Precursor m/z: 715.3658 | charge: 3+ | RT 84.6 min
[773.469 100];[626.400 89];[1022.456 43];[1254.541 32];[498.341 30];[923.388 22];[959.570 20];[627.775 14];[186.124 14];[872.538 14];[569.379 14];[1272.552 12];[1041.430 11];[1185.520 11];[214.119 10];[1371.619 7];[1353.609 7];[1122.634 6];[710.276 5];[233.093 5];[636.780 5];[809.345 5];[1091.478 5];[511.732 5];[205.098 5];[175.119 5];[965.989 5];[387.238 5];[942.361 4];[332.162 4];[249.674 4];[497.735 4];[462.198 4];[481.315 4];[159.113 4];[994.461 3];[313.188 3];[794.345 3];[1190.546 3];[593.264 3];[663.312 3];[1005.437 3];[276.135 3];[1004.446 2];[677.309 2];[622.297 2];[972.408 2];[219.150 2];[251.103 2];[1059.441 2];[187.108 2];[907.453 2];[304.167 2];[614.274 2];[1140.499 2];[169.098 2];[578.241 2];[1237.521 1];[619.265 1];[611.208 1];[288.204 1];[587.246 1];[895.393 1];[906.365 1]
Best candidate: NVVGDHGDEVYSVFGAPILR, 99%
Molecular formula: C96H146N26O30
Monoisotopic mass: 2143.0698 Da
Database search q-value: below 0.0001
Order not shown by the fragments: N1-V2, G4-H6, G7-D8, P17-I18
Explained peaks: 773.469 is y7 | 626.400 is y6 | 1022.456 is b10 | 1254.541 is b12-H2O | 498.341 is y4 | 923.388 is b9 | 959.570 is y9 | 627.775 is b12-H2O²⁺ | 186.124 is a2 | 872.538 is y8 | 569.379 is y5 | 1272.552 is b12 | 1185.520 is b11 | 214.119 is b2 | 1371.619 is b13 | 1353.609 is b13-H2O | 1122.634 is y10 | 233.093 is internal YS-H2O | 636.780 is b12²⁺ | 511.732 is b10²⁺ | 205.098 is internal FG | 175.119 is y1 | 965.989 is y18²⁺ | 387.238 is y7²⁺ | 249.674 is y4²⁺ | 462.198 is b9²⁺ | 481.315 is y4-NH3 | 159.113 is internal SV-CO | 994.461 is a10 | 313.188 is b3 | 794.345 is b8 | 593.264 is b11²⁺ | 1005.437 is b10-NH3 | 276.135 is internal FGA | 1004.446 is b10-H2O | 677.309 is b13-H2O²⁺ | 622.297 is b6 | 251.103 is internal YS | 187.108 is internal SV | 907.453 is y17-H2O²⁺ | 304.167 is internal VFG | 169.098 is internal AP | 288.204 is y2 | 895.393 is a9 | 906.365 is b9-NH3

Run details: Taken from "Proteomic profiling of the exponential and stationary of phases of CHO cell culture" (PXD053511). Source organism: Cricetulus griseus. The sample: strain: CHO-K1GS (non-antibody producing); material: cell pellet; medium: CD FortiCHO with 4 mM L-glutamine; treatment: cycloheximide before harvest; dose: 100 µg/ml for 5 min; time: 96 h (exponential phase). Proteolysis was carried out with trypsin. Fragmentation: HCD; instrument: Orbitrap Eclipse.